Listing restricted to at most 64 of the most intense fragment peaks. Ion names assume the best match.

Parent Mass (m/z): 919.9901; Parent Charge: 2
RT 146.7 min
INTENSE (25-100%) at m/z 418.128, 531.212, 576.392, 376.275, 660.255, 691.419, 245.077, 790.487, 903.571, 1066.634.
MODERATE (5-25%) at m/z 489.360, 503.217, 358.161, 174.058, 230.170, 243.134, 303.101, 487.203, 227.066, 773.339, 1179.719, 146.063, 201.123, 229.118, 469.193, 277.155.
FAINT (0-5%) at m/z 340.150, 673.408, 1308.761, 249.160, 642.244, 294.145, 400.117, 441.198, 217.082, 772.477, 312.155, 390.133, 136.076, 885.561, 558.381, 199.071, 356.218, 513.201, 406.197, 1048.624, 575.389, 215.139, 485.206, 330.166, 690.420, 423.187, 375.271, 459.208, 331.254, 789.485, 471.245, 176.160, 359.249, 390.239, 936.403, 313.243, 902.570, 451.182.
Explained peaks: 418.128 -> b3; 531.212 -> b4; 576.392 -> y3; 376.275 -> y1; 660.255 -> b5; 691.419 -> y4; 245.077 -> int. ED; 790.487 -> y5; 903.571 -> y6; 1066.634 -> y7; 489.360 -> y2; 503.217 -> a4; 358.161 -> int. EDL; 174.058 -> b1; 230.170 -> intact tag; 243.134 -> int. LE; 303.101 -> b2; 487.203 -> int. EDLE; 227.066 -> int. ED-18; 773.339 -> b6; 1179.719 -> y8; 146.063 -> a1; 201.123 -> int. SL; 229.118 -> int. DL; 277.155 -> int. LY; 340.150 -> int. EDL-18; 673.408 -> y4-18; 1308.761 -> y9; 249.160 -> int. LY-28; 642.244 -> b5-18; 400.117 -> b3-18; 217.082 -> int. ED-28; 772.477 -> y5-18; 390.133 -> a3; 136.076 -> imm Y; 885.561 -> y6-18; 558.381 -> y3-18; 356.218 -> int. LEL; 513.201 -> b4-18; 406.197 -> int. ELY; 1048.624 -> y7-18; 215.139 -> int. LE-28; 471.245 -> int. DLEL; 359.249 -> y1-17; 390.239 -> int. LYL; 936.403 -> b7
Peptide call: (ac)-MEDLELYLVDSLK(tmt) - 0.99
Modifications: acetylation on the N-terminus and a TMT 6/10/11-plex tag on K13
Formula: C80[13C]4H136N15[15N]O27S
Cleavages seen: 12 of 12
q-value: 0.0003
Observed mass: 1837.966 Da
Residues the ladder does not order: none

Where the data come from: Organism: Drosophila melanogaster. Sample conditions: run type: fraction series; strain: w1118; material: thorax (skeletal muscle), male; mixed conditions: age 1 week and 8 weeks; fraction: 13. Digestion protease: trypsin. MS2 spectra: HCD, acquired on Orbitrap Fusion.